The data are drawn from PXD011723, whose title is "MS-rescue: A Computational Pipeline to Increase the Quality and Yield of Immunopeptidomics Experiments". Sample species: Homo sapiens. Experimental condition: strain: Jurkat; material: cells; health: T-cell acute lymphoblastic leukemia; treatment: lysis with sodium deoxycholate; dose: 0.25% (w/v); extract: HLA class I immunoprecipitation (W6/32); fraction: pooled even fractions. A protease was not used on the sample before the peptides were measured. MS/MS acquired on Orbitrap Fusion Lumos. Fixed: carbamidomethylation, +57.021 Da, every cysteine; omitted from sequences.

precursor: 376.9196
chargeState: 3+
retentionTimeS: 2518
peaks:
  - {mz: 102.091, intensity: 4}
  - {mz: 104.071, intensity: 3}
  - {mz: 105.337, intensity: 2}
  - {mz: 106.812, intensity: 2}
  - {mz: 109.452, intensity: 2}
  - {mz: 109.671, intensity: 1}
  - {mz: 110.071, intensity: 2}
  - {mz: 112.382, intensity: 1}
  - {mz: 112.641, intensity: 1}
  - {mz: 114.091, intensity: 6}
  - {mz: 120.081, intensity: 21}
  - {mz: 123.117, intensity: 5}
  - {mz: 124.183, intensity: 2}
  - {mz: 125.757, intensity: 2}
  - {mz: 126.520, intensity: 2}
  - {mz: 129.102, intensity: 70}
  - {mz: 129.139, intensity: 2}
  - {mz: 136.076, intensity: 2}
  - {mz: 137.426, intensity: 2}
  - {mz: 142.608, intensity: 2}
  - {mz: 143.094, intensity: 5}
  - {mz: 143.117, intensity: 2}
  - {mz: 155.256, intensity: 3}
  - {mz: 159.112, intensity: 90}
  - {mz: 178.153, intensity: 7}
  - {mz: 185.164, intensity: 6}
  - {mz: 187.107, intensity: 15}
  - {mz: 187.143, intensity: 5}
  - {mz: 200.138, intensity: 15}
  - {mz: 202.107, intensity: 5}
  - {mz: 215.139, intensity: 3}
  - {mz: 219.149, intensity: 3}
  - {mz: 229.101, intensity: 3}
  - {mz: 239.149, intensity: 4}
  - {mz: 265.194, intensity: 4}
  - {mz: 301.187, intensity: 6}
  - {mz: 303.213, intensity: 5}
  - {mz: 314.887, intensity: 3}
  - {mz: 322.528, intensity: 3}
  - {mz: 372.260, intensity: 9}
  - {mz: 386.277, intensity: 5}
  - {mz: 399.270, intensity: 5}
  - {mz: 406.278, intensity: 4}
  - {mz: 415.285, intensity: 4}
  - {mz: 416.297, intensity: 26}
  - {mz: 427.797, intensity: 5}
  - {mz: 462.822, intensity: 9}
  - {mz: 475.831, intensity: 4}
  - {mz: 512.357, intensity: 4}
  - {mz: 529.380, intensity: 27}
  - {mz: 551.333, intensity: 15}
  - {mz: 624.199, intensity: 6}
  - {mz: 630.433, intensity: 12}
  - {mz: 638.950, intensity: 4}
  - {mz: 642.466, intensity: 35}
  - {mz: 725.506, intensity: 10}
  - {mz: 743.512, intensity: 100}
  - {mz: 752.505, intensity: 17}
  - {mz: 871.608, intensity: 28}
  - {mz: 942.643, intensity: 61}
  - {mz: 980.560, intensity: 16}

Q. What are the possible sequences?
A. SVAKTILKRL (very strong, 99%)

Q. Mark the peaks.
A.
114.09 y1-H2O
159.11 a2
187.11 b2
187.14 int(TI-CO)
200.14 y3-NH3^2
215.14 int(TI)
265.19 y4^2
301.19 int(AKT)
314.89 y8^3
372.26 y6^2
399.27 y3-NH3
416.30 y3
427.80 y7-NH3^2
462.82 y8-H2O^2
512.36 y4-NH3
529.38 y4
642.47 y5
725.51 y6-H2O
743.51 y6
871.61 y7
942.64 y8